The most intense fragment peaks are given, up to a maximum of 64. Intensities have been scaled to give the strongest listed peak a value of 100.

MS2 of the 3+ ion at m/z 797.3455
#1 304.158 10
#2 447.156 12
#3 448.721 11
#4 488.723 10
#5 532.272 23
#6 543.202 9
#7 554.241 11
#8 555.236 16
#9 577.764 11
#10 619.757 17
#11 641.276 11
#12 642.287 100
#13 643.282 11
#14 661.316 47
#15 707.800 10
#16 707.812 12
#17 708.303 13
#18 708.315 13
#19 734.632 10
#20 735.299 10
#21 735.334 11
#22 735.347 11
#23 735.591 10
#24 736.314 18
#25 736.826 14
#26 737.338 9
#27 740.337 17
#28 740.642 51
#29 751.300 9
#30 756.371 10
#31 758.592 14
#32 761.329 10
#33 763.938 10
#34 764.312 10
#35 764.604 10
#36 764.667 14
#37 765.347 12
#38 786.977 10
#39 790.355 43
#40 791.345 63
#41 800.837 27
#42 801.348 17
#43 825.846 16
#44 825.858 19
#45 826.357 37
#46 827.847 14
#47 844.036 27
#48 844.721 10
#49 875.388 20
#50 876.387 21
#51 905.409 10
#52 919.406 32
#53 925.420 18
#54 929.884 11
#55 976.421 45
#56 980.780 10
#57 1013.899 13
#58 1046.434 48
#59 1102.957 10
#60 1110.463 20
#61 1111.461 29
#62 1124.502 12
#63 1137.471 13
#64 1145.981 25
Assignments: y2+ = 304.158, y4+ = 532.272, y5+ = 661.316, y6+ = 790.355, y7+ = 919.406, y8+ = 976.421, y8++ = 488.723, y9++ = 554.241, y13++ = 825.846, y14++ = 875.388, y16++ = 1046.434, y17++ = 1110.463, y17+++ = 740.642, y18++ = 1145.981, b5+ = 641.276, b6+ = 740.337, b7++ = 448.721, b9++ = 577.764, b10++ = 642.287, b11++ = 707.812, b12++ = 736.314, b13++ = 800.837, b15++ = 929.884, y18-NH3++ = 1137.471, precursor-H2O+++ = 791.345, int. EEMG = 447.156, b11++ 13C = 708.315
Shortlist: {"VAQY[Phospho]VVREEEMGEEEEVER": 0.99}
PTMs: phosphorylation on Y4
Elemental formula: C96H153N26O41PS
Calculated monoisotopic mass: 2389.0145 Da
Precursor mass error: +0.1 ppm
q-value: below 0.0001
Protein: Chromodomain-helicase-DNA-binding protein 4 (CHD4, Q14839)
Precursor neutral mass: 2389.015 Da
Stretches of unproven order: Y4-V5, E16-V17, E18-R19

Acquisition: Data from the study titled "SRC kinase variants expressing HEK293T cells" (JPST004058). The sample is from Homo sapiens. Sample details: strain: HEK293T; material: cell lysate; extract: TiO2 phosphopeptide enrichment. The digestion used trypsin.